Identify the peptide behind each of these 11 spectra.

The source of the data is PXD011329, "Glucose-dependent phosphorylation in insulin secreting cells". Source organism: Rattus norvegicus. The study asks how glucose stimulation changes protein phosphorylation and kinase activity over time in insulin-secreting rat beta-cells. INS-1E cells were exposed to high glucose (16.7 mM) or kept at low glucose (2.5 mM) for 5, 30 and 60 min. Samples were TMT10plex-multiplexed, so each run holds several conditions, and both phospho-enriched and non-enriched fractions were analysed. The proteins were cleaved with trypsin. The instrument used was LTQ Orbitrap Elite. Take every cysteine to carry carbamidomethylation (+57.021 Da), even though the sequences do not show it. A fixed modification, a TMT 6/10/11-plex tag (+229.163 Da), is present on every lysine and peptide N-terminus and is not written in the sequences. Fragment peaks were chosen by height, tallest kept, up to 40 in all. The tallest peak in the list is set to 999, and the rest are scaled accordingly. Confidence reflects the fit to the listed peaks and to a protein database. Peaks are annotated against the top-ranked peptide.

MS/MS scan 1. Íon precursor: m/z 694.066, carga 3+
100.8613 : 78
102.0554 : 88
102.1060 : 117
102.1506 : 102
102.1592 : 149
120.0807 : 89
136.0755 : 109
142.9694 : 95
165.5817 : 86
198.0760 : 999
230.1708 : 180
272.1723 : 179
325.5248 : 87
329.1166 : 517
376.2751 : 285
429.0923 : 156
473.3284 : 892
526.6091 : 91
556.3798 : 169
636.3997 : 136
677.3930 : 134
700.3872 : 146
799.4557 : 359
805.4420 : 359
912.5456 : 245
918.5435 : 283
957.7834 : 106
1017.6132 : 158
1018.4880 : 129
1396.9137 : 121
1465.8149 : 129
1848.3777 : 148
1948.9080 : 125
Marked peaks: y2 = 473.33, b5 = 805.44, y1 = 376.28, b6 = 918.54, cleaved tag = 230.17, b7 = 1017.61, y3 = 636.40, b4 = 677.39, Y immonium = 136.08, F immonium = 120.08, E immonium = 102.06
Best hit: NFVSQIVAENLYPK, probability 0.90

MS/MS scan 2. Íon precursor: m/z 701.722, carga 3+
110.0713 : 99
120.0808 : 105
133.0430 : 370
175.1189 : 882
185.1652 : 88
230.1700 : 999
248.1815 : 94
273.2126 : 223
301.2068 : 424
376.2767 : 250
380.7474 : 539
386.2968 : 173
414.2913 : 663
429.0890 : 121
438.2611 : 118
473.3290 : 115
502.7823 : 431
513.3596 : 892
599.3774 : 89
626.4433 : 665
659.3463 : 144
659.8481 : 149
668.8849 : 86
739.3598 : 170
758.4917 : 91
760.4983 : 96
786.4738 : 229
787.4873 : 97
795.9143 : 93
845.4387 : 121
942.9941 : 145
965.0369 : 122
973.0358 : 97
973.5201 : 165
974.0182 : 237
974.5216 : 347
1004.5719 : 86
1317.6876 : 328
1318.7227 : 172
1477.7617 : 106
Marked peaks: cleaved tag = 230.17, b3 = 513.36, y1 = 175.12, b4 = 626.44, b2 = 414.29, y4^2 = 380.75, y6^2 = 502.78, b1 = 301.21, C(cam) immonium = 133.04, y9 = 1317.69, b5 = 786.47, a1 = 273.21, a2 = 386.30, y10^2 = 739.36, y9^2 isotope = 659.85, y9^2 = 659.35, y12^2 = 845.44, y5^2 = 438.26
Best hit: AIVICPTDEDLKDR, probability 0.99

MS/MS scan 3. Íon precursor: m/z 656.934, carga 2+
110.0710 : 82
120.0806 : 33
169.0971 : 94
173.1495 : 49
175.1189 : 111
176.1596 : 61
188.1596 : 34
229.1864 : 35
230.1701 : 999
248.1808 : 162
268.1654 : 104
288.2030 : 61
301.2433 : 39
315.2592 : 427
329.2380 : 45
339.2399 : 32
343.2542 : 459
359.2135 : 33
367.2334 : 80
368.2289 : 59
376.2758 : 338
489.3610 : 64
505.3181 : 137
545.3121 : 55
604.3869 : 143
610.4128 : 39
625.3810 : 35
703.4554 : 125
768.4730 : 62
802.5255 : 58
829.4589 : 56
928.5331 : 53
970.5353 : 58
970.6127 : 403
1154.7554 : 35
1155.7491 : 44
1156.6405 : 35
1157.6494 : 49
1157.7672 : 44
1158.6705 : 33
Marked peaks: cleaved tag = 230.17, b1 = 343.25, a1 = 315.26, y7 = 970.61, y1 = 376.28, y3 = 604.39, y2 = 505.32, y4 = 703.46, int PAV = 268.17, int PA = 169.10, int PAVV = 367.23, y5 = 802.53, b4 = 610.41
Best hit: IPAVVVEK, probability 0.99

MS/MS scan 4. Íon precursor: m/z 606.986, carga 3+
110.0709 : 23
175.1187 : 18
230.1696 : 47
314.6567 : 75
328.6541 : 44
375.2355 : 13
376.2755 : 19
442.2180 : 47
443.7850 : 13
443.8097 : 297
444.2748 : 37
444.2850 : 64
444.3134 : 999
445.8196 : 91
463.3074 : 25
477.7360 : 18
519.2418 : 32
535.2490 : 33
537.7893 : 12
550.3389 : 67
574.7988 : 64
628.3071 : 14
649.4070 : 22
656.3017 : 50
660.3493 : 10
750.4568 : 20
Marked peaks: y3 = 550.34, b3 = 656.30, b5^2 = 442.22, cleaved tag = 230.17, b3^2 = 328.65, b7^2 = 535.25, b2 = 519.24, y2 = 463.31, H immonium = 110.07, y4 = 649.41, y5 = 750.46, y1 = 376.28, b6^2 = 477.74, a3 = 628.31
Best hit: ECHLNADTVSSK, probability 0.99

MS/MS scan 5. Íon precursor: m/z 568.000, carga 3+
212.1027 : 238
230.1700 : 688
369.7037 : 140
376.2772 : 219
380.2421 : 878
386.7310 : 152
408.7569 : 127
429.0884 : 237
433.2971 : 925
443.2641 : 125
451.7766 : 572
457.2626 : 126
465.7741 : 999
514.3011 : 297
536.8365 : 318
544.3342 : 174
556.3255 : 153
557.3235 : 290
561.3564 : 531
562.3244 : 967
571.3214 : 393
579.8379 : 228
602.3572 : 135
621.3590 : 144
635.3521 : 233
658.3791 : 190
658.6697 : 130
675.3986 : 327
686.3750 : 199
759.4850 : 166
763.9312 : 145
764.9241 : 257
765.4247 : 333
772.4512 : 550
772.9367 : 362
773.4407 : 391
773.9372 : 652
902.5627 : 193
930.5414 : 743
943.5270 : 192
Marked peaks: b5^2 = 465.77, parent-NH3^3 = 562.32, y2 = 433.30, b3^2 = 380.24, b5 = 930.54, cleaved tag = 230.17, y5 = 772.45, y3 = 561.36, b7^2 = 571.32, y4 = 675.40, b6^2 = 514.30, int NP = 212.10, b8^2 = 635.35, y1 = 376.28, y4-NH3 = 658.38, y3-NH3 = 544.33, y5^2 = 386.73, b4^2 = 408.76, b5-NH3^2 = 457.26
Best hit: KGDGNPNQGK, probability 0.99

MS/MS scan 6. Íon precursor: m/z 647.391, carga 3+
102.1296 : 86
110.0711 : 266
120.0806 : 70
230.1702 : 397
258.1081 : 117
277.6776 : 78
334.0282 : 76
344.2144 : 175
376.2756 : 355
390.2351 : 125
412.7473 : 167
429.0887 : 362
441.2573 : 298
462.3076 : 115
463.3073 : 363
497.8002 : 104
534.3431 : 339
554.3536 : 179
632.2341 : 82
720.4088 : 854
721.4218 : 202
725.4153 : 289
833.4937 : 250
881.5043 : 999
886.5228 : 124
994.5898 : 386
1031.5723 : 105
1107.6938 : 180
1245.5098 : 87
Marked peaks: b7 = 881.50, y5 = 720.41, cleaved tag = 230.17, b8 = 994.59, y2 = 463.31, y1 = 376.28, y3 = 534.34, b5 = 725.42, y6 = 833.49, b3 = 554.35, b1 = 344.21, int GEA = 258.11
Best hit: NPLGNVGLLIGEASK, probability 0.99

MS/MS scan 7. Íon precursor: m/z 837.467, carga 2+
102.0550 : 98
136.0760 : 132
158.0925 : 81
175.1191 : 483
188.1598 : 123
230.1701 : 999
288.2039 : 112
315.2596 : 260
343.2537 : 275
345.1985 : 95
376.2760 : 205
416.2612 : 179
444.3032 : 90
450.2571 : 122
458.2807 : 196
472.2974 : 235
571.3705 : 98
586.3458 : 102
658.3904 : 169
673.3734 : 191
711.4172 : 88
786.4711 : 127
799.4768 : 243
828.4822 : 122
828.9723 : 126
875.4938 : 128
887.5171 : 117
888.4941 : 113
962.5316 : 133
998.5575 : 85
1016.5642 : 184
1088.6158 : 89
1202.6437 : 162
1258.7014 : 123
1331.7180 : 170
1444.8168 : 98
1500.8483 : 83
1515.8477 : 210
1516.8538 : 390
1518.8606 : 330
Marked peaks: cleaved tag = 230.17, y1 = 175.12, b1 = 343.25, a1 = 315.26, b2 = 472.30, b4 = 673.37, b7 = 1016.56, y3 = 416.26, y5 = 658.39, y10 = 1202.64, b5 = 786.47, b6 = 887.52, y7 = 888.49, y2 = 288.20, b3 = 586.35, E immonium = 102.06, a2 = 444.30, y9 = 1088.62, y1-NH3 = 158.09
Best hit: LENSLTELEQLR, probability 0.99

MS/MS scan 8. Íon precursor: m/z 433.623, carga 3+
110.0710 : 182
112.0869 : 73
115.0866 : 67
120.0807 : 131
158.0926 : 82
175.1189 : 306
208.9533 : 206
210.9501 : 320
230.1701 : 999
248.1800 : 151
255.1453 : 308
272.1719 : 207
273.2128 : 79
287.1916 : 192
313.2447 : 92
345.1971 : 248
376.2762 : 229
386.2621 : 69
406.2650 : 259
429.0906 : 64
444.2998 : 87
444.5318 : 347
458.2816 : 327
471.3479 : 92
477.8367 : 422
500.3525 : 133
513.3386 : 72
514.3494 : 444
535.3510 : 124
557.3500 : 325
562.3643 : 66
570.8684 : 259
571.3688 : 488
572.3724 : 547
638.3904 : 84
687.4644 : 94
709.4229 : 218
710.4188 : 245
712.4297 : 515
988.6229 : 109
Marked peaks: cleaved tag = 230.17, b5^2 = 514.35, y6^2 = 477.84, b2 = 458.28, b3 = 557.35, y2-NH3 = 255.15, y1 = 175.12, b1 = 345.20, y2 = 272.17, y1-NH3 = 158.09, R-NH3 immonium = 112.09
Best hit: DLVLKPR, probability 0.99

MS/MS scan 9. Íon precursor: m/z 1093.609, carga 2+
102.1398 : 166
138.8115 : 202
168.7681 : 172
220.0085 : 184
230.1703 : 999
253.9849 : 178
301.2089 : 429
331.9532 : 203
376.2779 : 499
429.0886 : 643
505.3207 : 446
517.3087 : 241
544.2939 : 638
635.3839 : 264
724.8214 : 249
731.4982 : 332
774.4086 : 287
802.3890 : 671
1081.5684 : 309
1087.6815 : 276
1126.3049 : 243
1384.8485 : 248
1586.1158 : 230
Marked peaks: cleaved tag = 230.17, b6 = 802.39, b3 = 544.29, y1 = 376.28, y2 = 505.32, b1 = 301.21, y4 = 731.50, b9-H2O = 1081.57, y7 = 1087.68, y9-H2O^2 = 635.38, y10 = 1384.85
Best hit: AQDGSNPLSLQDLIEK, probability 0.90

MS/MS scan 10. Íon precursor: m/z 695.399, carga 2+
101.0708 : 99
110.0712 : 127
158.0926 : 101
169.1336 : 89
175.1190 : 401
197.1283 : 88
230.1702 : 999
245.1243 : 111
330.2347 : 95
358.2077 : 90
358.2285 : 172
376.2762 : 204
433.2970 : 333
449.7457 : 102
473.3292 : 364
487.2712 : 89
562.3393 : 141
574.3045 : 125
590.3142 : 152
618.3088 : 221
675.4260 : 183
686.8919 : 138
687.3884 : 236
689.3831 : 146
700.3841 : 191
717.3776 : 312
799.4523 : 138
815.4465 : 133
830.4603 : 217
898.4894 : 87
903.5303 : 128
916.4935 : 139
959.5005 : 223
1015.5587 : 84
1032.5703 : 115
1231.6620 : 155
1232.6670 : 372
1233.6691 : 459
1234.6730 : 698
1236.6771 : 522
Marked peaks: cleaved tag = 230.17, y1 = 175.12, b4 = 687.39, b1 = 358.23, b6 = 916.49, parent-NH3^2 = 686.89, b5 = 815.45, y8 = 903.53, b3 = 574.30, y9 = 1032.57, y2-NH3 = 245.12, y1-NH3 = 158.09, Q immonium = 101.07, a1 = 330.23, y3-NH3 = 358.21, b2 = 487.27, b6-H2O = 898.49, b7 = 1015.56
Best hit: QESLQTVLSR, probability 0.99

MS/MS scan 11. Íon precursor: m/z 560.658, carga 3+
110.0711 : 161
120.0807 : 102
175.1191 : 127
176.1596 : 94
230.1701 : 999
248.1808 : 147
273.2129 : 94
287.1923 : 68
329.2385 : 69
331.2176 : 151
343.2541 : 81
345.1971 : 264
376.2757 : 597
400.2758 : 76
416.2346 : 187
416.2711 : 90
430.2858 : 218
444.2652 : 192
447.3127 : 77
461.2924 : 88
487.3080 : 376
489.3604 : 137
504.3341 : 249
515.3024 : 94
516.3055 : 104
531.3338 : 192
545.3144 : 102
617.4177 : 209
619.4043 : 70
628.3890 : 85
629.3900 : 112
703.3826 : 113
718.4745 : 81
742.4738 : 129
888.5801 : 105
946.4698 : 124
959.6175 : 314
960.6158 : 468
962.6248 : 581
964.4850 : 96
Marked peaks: cleaved tag = 230.17, y1 = 376.28, y2-NH3 = 487.31, y2 = 504.33, b2 = 430.29, y3 = 617.42, b8-H2O = 946.47, b5 = 703.38, b3 = 545.31, b8 = 964.49
Best hit: SLDTGSSSVLQK, probability 0.99